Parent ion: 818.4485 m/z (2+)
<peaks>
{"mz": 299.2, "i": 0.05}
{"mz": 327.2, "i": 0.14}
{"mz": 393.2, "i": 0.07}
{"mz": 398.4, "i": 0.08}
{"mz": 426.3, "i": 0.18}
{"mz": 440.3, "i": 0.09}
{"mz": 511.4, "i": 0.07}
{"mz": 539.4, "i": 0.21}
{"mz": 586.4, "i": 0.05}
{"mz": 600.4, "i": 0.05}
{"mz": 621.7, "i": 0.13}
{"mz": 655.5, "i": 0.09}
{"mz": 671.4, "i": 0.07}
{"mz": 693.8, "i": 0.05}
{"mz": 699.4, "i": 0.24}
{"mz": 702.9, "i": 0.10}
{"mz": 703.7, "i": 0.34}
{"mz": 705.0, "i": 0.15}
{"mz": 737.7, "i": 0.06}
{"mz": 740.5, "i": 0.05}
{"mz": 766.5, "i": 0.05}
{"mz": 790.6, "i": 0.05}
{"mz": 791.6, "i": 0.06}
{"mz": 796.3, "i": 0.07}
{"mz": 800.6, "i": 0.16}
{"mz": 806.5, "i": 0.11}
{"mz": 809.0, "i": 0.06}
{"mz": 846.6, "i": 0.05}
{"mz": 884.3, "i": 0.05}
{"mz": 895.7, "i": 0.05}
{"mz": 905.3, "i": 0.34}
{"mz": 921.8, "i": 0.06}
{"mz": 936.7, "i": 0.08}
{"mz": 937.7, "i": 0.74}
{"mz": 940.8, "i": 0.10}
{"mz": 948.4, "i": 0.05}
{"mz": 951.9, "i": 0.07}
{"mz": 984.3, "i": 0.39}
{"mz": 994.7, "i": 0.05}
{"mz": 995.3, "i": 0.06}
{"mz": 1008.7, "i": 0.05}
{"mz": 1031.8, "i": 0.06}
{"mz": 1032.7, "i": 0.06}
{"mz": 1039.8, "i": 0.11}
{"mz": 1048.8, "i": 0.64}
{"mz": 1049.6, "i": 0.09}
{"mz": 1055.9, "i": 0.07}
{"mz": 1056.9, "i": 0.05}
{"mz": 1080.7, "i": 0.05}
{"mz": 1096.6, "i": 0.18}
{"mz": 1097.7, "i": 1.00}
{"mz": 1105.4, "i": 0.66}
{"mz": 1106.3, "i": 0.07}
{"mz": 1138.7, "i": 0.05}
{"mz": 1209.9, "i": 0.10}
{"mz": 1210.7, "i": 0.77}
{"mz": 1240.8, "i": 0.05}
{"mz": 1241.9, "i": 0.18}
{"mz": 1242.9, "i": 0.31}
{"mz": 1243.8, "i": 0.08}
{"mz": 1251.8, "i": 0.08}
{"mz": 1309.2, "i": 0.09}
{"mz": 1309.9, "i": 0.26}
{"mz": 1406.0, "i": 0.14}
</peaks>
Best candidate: GVAVVIC(+57.02)PNDLLTEK(+8.01)
P(correct): 99%
Also possible: none in contention
Molecular formula: C65[13C]6H122N16[15N]2O23S; Error: +1.9 ppm; Matched intensity: 43%; Protein match: Pyruvate oxidase (poxB, A0A0H3KIX5); Location: 155-169; Taxon: Staphylococcus aureus; Precursor neutral mass: 1634.882 Da; Order taken from the database: G1-V2, P8-L11, T13-K15
Assignments:
<peaks>
{"mz": 299.2, "i": 0.05} "a4"
{"mz": 327.2, "i": 0.14} "b4"
{"mz": 393.2, "i": 0.07} "?"
{"mz": 398.4, "i": 0.08} "a5"
{"mz": 426.3, "i": 0.18} "b5"
{"mz": 440.3, "i": 0.09} "?"
{"mz": 511.4, "i": 0.07} "a6"
{"mz": 539.4, "i": 0.21} "b6"
{"mz": 586.4, "i": 0.05} "?"
{"mz": 600.4, "i": 0.05} "?"
{"mz": 621.7, "i": 0.13} "?"
{"mz": 655.5, "i": 0.09} "y11^2"
{"mz": 671.4, "i": 0.07} "a7"
{"mz": 693.8, "i": 0.05} "?"
{"mz": 699.4, "i": 0.24} "b7"
{"mz": 702.9, "i": 0.10} "?"
{"mz": 703.7, "i": 0.34} "?"
{"mz": 705.0, "i": 0.15} "y12^2"
{"mz": 737.7, "i": 0.06} "?"
{"mz": 740.5, "i": 0.05} "y13^2"
{"mz": 766.5, "i": 0.05} "?"
{"mz": 790.6, "i": 0.05} "?"
{"mz": 791.6, "i": 0.06} "?"
{"mz": 796.3, "i": 0.07} "?"
{"mz": 800.6, "i": 0.16} "?"
{"mz": 806.5, "i": 0.11} "?"
{"mz": 809.0, "i": 0.06} "?"
{"mz": 846.6, "i": 0.05} "?"
{"mz": 884.3, "i": 0.05} "?"
{"mz": 895.7, "i": 0.05} "?"
{"mz": 905.3, "i": 0.34} "?"
{"mz": 921.8, "i": 0.06} "?"
{"mz": 936.7, "i": 0.08} "?"
{"mz": 937.7, "i": 0.74} "y8"
{"mz": 940.8, "i": 0.10} "?"
{"mz": 948.4, "i": 0.05} "?"
{"mz": 951.9, "i": 0.07} "?"
{"mz": 984.3, "i": 0.39} "?"
{"mz": 994.7, "i": 0.05} "?"
{"mz": 995.3, "i": 0.06} "?"
{"mz": 1008.7, "i": 0.05} "b10-NH3"
{"mz": 1031.8, "i": 0.06} "?"
{"mz": 1032.7, "i": 0.06} "?"
{"mz": 1039.8, "i": 0.11} "?"
{"mz": 1048.8, "i": 0.64} "?"
{"mz": 1049.6, "i": 0.09} "?"
{"mz": 1055.9, "i": 0.07} "?"
{"mz": 1056.9, "i": 0.05} "?"
{"mz": 1080.7, "i": 0.05} "y9-NH3"
{"mz": 1096.6, "i": 0.18} "?"
{"mz": 1097.7, "i": 1.00} "y9"
{"mz": 1105.4, "i": 0.66} "?"
{"mz": 1106.3, "i": 0.07} "?"
{"mz": 1138.7, "i": 0.05} "b11"
{"mz": 1209.9, "i": 0.10} "?"
{"mz": 1210.7, "i": 0.77} "y10"
{"mz": 1240.8, "i": 0.05} "?"
{"mz": 1241.9, "i": 0.18} "?"
{"mz": 1242.9, "i": 0.31} "?"
{"mz": 1243.8, "i": 0.08} "?"
{"mz": 1251.8, "i": 0.08} "b12"
{"mz": 1309.2, "i": 0.09} "?"
{"mz": 1309.9, "i": 0.26} "y11"
{"mz": 1406.0, "i": 0.14} "?"
</peaks>

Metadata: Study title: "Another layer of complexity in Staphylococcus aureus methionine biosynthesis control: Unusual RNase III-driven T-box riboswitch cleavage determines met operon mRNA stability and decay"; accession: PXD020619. The sample was taken from Staphylococcus aureus subsp. aureus str. Newman. The protease here was trypsin. Fragmented by CID. Fragments were measured at unit resolution, so match them within 0.5 m/z.